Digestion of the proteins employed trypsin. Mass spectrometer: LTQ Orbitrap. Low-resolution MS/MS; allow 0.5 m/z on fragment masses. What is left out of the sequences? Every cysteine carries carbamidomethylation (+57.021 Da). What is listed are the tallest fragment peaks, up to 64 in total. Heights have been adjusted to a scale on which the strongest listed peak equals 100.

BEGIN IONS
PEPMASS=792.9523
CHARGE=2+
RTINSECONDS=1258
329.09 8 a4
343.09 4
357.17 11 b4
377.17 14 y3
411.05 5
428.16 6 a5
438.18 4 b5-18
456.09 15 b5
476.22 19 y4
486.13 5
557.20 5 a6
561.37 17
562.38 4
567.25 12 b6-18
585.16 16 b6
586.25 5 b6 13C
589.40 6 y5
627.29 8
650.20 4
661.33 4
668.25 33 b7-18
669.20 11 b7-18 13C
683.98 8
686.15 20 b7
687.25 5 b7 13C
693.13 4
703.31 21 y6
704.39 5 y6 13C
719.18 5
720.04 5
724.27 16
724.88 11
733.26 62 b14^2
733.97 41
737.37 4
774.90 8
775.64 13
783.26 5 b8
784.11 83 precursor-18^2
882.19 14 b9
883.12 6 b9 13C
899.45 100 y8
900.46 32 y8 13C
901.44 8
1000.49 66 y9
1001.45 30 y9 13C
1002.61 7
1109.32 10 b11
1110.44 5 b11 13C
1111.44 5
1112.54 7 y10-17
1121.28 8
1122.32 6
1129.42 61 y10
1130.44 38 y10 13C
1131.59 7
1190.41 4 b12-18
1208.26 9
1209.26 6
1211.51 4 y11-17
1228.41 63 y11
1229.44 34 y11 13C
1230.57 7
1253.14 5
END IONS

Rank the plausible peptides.
LSGVVETPVNLVTRT (secure, 99%)

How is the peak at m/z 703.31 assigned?
The ion y6 accounts for m/z 703.31: the last 6 residues (NLVTRT), charge 1+.

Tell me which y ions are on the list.
y3, y4, y5, y6, y8, y9, y10 and y11.

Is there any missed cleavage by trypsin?
It contains 1, located after R14.

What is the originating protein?
Ribose import binding protein RbsB (rbsB, A0A2P4RJ47, Ralstonia pickettii), residues 305 to 319.